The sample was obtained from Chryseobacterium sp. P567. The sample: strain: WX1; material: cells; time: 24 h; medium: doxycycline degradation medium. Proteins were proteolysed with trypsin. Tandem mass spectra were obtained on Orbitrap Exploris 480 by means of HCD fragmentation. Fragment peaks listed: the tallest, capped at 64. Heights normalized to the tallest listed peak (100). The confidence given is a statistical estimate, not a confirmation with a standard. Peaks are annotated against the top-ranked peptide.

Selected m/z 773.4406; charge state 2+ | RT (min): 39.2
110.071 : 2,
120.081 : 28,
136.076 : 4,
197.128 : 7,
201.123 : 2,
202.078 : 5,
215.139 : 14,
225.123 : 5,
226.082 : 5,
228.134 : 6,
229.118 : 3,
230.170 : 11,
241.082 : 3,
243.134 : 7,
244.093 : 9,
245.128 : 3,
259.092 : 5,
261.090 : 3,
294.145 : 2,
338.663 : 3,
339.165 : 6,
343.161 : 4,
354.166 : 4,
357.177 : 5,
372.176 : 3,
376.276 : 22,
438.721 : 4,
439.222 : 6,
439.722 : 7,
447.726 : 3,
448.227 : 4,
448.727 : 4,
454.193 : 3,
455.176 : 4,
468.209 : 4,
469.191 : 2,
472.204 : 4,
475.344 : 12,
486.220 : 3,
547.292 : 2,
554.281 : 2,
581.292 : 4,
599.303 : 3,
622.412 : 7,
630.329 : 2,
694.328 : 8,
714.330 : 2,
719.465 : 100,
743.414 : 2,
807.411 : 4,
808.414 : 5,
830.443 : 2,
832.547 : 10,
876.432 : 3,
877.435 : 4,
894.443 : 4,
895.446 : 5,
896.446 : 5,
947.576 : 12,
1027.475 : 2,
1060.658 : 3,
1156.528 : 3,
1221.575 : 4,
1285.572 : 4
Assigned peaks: y1 (376.276); y2 (475.344); y3 (622.412); y4 (719.465); y5 (832.547); y6 (947.576); y7 (1060.658); b2 (243.134); b3 (372.176); b4 (486.220); b5 (599.303); b6 (714.330); b2-H2O (225.123); b3-H2O (354.166); b4-H2O (468.209); b4-NH3 (469.191); b5-H2O (581.292); a2 (215.139); internal LD-CO (201.123); internal EN-H2O (226.082); internal NL (228.134); internal LD (229.118); internal EN (244.093); internal PF (245.128); internal IEN-H2O (339.165); internal NLD (343.161); internal IEN (357.177); internal ENLD (472.204); imm(F) (120.081); tag ion (230.170)
Match: EIENLDIPFVK[TMT6plex] (high, 99%)
Mods: a TMT 6/10/11-plex tag on K11; Formula: C69[13C]4H117N14[15N]O21; Theoretical neutral mass: 1544.8653 Da; Mass error: +0.9 ppm; Matched intensity: 70%; Bonds covered: 9 of 10; Order taken from the database: E1-I2